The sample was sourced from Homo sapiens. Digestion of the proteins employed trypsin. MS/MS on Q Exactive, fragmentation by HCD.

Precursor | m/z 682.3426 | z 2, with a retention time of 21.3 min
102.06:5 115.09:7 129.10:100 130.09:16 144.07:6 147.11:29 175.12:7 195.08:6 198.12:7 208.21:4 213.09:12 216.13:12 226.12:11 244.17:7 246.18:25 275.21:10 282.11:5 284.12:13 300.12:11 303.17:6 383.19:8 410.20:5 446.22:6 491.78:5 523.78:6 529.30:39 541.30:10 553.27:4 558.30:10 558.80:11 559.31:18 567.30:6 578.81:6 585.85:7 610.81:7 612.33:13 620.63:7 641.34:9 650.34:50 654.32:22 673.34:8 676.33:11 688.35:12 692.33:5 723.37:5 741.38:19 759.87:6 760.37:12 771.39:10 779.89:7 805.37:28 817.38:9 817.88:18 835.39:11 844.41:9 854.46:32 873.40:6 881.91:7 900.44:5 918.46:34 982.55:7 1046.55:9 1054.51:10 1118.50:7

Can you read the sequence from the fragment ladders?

Given a precursor m/z of 682.3426 and a charge of 2+, the neutral mass equals 1362.671 Da.

y ions, from the C-terminus, starting at water plus a proton (19.018):
y1 147.11: +128.09 = K
y2 246.18: +99.07 = V
y ion 529.30: +283.12 = possibly P + W
y ion 676.33: +147.03 = M(+15.99)
y ion 805.37: +129.04 = E
y ion 918.46: +113.09 = L/I
y ion 1046.55: +128.09 = K
Gap from the last y ion to MH+: 317.13 = possibly M + W

b fragments, read from the N-terminus, starting with one proton (1.007):
b1 144.07: +143.06 = T with the terminal +42.01
b ion 446.22: +302.15 = residues not identified by this step
b ion 559.31: +113.09 = L/I
b ion 688.35: +129.04 = E
b ion 835.39: +147.04 = M(+15.99)
b ion 1118.50: +283.11 = residues not identified by this step
What is left from the last b ion to MH+ less water: 227.17 = possibly K + V

The complement of y 1046.55 lies 174.07 from b 144.07: possibly S + S

Together the steps give (+42.01)-T<174.07>KLEM(+15.99)<283.11>VK, with each open stretch written as its mass. Leu and Ile weigh the same, so both are written L.

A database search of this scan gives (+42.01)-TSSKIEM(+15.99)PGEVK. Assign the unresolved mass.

SS weighs 174.064, for the gap of 174.07.
PGE weighs 283.117, for the gap of 283.11.
Calculated mass 1362.670 Da; observed 1362.671 Da.

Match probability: 0.99
Assigned peaks:
- imm(E), 102.06
- y1-H2O, 129.10
- y1-NH3, 130.09
- b1, 144.07
- y1, 147.11
- internal-SK-H2O, 198.12
- b2-H2O, 213.09
- internal-SK, 216.13
- y2, 246.18
- internal-PGE, 284.12
- b3-H2O, 300.12
- internal-SSK, 303.17
- internal-PGEV, 383.19
- b4, 446.22
- y9-CH4SO^2, 491.78
- y9^2, 523.78
- y5, 529.30
- b5-H2O, 541.30
- b5, 559.31
- y10^2, 567.30
- y11-CH4SO^2, 578.81
- y11^2, 610.81
- y6-CH4SO, 612.33
- parent-CH4SO^2, 650.34
- parent-H2O^2, 673.34
- y6, 676.33
- b6, 688.35
- y7-CH4SO, 741.38
- b7-CH4SO, 771.39
- y7, 805.37
- b7-H2O, 817.38
- b7, 835.39
- y8-CH4SO, 854.46
- y8-H2O, 900.44
- y8, 918.46
- y9-CH4SO, 982.55
- y9, 1046.55
- b10-CH4SO, 1054.51
- b10, 1118.50